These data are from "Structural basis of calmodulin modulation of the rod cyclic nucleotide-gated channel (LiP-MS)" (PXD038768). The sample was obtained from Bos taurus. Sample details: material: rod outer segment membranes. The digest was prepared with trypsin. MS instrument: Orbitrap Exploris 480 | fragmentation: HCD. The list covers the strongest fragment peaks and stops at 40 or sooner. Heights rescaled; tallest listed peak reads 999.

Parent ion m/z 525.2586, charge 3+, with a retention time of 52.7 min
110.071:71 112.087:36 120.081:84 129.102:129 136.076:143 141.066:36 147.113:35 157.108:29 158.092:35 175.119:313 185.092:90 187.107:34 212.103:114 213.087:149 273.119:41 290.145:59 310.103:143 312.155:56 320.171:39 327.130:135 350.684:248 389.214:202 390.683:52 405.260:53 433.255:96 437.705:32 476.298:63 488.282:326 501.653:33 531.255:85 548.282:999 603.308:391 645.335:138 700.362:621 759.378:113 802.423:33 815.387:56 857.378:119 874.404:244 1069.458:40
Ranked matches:
- RYLDPNDPDVVDR (almost certain, 99%)
Modified residues: none | Matched intensity: 88% | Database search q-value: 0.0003 | Observed mass: 1572.754 Da
Interpreted peaks: 548.28 b(4), 700.36 y(6), 603.31 y(5), 488.28 y(4), 175.12 y(1), 350.68 y(6)^2, 874.40 b(7), 389.21 y(3), 213.09 int. DP, 136.08 Y immonium, 645.34 b(5), 327.13 int. DPN, 857.38 b(7)-NH3, 212.10 int. PN, 759.38 b(6), 433.26 b(3), 185.09 int. DP-CO, 531.26 b(4)-NH3, 290.15 y(2), 312.16 int. PDV, 815.39 y(7), 405.26 a(3), 273.12 y(2)-NH3, 1069.46 b(9)-NH3, 320.17 b(2), 112.09 R-NH3 immonium, 158.09 y(1)-NH3, 437.71 b(7)^2, 157.11 y(1)-H2O